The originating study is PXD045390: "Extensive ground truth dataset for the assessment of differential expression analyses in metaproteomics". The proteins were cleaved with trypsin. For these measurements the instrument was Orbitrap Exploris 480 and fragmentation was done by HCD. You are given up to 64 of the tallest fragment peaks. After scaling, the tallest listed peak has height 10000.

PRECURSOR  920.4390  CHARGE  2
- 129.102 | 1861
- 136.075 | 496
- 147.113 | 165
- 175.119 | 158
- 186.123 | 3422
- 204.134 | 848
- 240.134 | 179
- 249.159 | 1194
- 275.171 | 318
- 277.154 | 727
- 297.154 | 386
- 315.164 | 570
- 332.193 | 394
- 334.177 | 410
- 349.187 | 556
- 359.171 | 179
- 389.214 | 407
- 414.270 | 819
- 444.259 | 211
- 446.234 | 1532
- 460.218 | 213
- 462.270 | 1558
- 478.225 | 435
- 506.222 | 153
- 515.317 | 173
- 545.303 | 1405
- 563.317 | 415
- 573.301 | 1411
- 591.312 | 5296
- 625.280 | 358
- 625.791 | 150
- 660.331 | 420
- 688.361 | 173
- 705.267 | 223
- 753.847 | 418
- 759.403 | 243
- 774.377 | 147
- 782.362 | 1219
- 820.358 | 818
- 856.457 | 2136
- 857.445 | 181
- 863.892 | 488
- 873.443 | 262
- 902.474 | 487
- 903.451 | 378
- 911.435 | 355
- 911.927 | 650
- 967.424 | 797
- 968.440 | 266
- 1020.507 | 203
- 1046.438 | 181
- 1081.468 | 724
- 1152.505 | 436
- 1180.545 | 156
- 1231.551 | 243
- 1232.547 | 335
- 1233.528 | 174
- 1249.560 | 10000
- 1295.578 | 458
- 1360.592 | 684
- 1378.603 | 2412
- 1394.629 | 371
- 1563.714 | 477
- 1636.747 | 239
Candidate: LYGKEPANFC[+57.0215]DVGGGAGK, probability 99%
Mods: carbamidomethylation on C10; Chemical formula: C80H122N22O26S; Calculated mass: 1838.8621 Da; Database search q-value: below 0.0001; Neutral mass: 1838.863 Da
Fragment matches:
y1 147.113
y2 204.134
y3 275.171
y4 332.193
y5 389.214
y6 446.234
y7 545.303
y8 660.331
y9 820.358
y10 967.424
y11 1081.468
y12 1152.505
y13 1249.560
y13²⁺ 625.280
y14 1378.603
y15²⁺ 753.847
y16 1563.714
y16²⁺ 782.362
y17²⁺ 863.892
b2 277.154
b3 334.177
b4 462.270
b5 591.312
b6 688.361
b7 759.403
b8 873.443
b9 1020.507
b10 1180.545
b11 1295.578
b12 1394.629
b16 1636.747
y1-H2O 129.102
y2-H2O 186.123
y4-NH3 315.164
y13-H2O 1231.551
y13-NH3 1232.547
y14-H2O 1360.592
b4-H2O 444.259
b5-H2O 573.301
a2 249.159
a5 563.317
precursor-H2O²⁺ 911.435
precursor-NH3²⁺ 911.927
internal YGK 349.187
internal YGKE 478.225
internal PANFC[+57.0215]D 705.267
immonium Y 136.075